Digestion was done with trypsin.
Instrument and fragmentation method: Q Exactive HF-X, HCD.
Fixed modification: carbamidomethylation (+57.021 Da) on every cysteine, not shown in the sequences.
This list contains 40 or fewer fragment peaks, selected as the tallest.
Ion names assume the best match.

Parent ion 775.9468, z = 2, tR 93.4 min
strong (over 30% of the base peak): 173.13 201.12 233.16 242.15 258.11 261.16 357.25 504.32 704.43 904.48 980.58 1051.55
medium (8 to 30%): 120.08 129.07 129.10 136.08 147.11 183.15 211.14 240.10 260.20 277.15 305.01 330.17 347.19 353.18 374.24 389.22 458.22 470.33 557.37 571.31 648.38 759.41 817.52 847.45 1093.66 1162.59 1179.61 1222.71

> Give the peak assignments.
a2: 173.13
y3: 357.25
int. LF: 261.16
y8: 980.58
b2: 201.12
int. LF-CO: 233.16
int. EQ: 258.11
y6: 704.43
int. QI: 242.15
imm(F): 120.08
y7: 817.52
int. EQ-H2O: 240.10
b3: 330.17
y1: 147.11
y9: 1093.66
b4: 458.22
y5: 557.37
y4: 470.33
int. LP-CO: 183.15
b7: 847.45
y1-H2O: 129.10
imm(Y): 136.08
int. LP: 211.14
y2: 260.20
int. IY: 277.15
b5: 571.31

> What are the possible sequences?
1. SLEQIYLFSLPIK, probability 0.99

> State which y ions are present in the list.
y1, y2, y3, y4, y5, y6, y7, y8 and y9.

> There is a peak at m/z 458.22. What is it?
For m/z 458.22, the assignment is b4: the first 4 residues (SLEQ), charge 1+.

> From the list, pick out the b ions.
b2, b3, b4, b5 and b7.

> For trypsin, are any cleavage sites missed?
No.